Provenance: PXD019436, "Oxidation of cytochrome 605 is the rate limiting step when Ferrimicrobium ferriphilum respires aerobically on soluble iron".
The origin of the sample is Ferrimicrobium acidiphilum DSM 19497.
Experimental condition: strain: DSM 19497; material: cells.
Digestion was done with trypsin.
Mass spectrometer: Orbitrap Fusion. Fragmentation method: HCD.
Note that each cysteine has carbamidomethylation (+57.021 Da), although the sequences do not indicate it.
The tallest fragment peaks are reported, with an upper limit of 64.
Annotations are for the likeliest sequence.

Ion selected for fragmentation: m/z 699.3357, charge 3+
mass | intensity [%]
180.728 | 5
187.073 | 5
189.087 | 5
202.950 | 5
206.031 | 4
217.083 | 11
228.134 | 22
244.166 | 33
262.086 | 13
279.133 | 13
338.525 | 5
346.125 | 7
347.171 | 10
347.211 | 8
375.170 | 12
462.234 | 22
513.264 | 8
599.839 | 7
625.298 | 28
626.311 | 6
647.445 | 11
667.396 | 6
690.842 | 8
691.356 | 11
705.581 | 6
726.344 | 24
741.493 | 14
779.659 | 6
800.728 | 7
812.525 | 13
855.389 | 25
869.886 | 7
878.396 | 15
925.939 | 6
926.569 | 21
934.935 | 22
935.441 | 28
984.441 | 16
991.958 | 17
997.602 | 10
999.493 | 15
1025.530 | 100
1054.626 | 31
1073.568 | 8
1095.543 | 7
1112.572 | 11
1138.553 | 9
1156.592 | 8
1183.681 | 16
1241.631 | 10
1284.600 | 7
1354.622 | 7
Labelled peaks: 347.21 [y3], 462.23 [y4], 625.30 [y5], 726.34 [y6], 855.39 [y7], 984.44 [y8], 1354.62 [y12], 878.40 [y15++], 934.94 [y16++], 991.96 [y17++], 228.13 [b2], 999.49 [b9], 1112.57 [b10], 1241.63 [b11], 869.89 [y15-NH3++], 925.94 [y16-H2O++], 1095.54 [b10-NH3], 935.44 [y16++ M+1]
Peptide matches: {"LNLYTHAEGLEETYDATR": "99%"}
Mods: none | Monoisotopic mass: 2094.9858 Da | Intensity explained: 40% | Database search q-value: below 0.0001 | Protein: Sulfur carrier protein FdhD (fdhD, A0A0D8FX74) | Organism: Ferrimicrobium acidiphilum | Residues the ladder does not order: Y4-H6, A7-G9, A16-R18